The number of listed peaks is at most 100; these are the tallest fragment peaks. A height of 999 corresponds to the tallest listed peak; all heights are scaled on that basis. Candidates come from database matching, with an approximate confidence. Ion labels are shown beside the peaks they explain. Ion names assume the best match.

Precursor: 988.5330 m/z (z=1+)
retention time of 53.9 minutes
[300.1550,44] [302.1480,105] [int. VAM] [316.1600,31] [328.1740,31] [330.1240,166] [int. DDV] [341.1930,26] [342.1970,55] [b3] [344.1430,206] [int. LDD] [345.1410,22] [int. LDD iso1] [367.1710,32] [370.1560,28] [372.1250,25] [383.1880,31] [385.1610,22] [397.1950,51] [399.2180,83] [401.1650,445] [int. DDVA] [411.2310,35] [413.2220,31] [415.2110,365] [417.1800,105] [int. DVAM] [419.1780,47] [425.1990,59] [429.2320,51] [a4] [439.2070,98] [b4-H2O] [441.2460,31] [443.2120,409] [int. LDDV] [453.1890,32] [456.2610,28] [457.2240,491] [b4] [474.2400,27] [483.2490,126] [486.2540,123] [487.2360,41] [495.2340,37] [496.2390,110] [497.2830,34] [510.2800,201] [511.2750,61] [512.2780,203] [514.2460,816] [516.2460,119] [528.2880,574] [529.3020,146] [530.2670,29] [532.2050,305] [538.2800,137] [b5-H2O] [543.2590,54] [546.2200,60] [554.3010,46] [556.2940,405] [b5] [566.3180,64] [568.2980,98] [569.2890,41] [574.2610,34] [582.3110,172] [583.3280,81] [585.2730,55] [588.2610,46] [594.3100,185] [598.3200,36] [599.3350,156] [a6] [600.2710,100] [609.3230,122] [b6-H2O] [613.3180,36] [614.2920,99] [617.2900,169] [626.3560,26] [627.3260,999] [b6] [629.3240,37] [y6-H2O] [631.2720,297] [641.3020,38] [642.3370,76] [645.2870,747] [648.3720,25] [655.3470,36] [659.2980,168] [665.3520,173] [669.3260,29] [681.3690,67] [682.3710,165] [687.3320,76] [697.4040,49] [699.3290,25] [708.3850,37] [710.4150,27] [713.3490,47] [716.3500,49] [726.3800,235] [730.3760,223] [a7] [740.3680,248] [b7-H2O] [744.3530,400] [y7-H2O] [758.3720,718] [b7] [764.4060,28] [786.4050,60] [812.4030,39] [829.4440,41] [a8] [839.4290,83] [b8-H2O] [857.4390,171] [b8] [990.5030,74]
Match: ILDDVAMVL
P(correct): 99%
Formula: C44H77N9O14S; Calculated monoisotopic mass: 987.5311 Da; Mass error: -5.4 ppm; Bonds covered: 6 of 8; From protein: RNA-binding protein 25 (RBM25, P49756); Position in protein: 807-815; Observed mass: 987.526 Da

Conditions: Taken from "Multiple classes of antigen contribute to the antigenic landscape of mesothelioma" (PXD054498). Organism: Homo sapiens. Conditions of this sample: material: pleural effusion cells; clinical group: epithelioid malignant pleural mesothelioma; extract: HLA class I peptides (W6/32 immunoprecipitation). The peptides were measured without protease digestion. Spectrometer: Bruker Daltonics timsTOF series.